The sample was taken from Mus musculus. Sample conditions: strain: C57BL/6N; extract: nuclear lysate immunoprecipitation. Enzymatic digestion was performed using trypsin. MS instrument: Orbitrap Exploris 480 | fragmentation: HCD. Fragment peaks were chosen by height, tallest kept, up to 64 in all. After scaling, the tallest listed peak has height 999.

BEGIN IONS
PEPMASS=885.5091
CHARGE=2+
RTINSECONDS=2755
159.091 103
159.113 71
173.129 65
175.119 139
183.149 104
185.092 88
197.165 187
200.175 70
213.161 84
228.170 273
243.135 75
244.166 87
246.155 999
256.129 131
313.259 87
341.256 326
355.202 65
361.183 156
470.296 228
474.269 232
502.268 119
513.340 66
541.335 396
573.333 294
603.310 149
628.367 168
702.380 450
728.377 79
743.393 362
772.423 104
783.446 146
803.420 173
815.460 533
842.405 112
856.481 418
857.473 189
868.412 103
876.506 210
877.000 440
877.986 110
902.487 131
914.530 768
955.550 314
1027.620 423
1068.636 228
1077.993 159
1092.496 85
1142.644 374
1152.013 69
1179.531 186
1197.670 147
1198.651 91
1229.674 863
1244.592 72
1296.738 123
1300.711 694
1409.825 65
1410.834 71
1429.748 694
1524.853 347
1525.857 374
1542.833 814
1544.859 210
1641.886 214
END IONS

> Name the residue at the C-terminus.
R (arginine).

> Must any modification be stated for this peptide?
No modifications to list.

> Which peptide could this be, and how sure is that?
KVIEASDIVLEVLDAR 99%

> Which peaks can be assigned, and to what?
  175.119 y(1)
  200.175 a(2)
  213.161 internal VI
  228.170 b(2)
  243.135 internal IE
  246.155 y(2)
  313.259 a(3)
  341.256 b(3)
  361.183 y(3)
  470.296 b(4)
  474.269 y(4)
  513.340 a(5)
  541.335 b(5)
  573.333 y(5)
  628.367 b(6)
  702.380 y(6)
  743.393 b(7)
  815.460 y(7)
  856.481 b(8)
  876.506 p-H2O++
  877.000 p-NH3++
  914.530 y(8)
  955.550 b(9)
  1027.620 y(9)
  1068.636 b(10)
  1142.644 y(10)
  1197.670 b(11)
  1229.674 y(11)
  1296.738 b(12)
  1300.711 y(12)
  1409.825 b(13)
  1410.834 b(13) M+1
  1429.748 y(13)
  1524.853 b(14)
  1525.857 b(14) M+1
  1542.833 y(14)
  1641.886 y(15)

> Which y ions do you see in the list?
y1, y2, y3, y4, y5, y6, y7, y8, y9, y10, y11, y12, y13, y14 and y15.

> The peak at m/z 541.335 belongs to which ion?
Assignment for m/z 541.335: b(5), i.e. the first 5 residues (KVIEA), charge 1+.

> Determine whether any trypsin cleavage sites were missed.
Missed cleavages: 1; C-terminal to K1.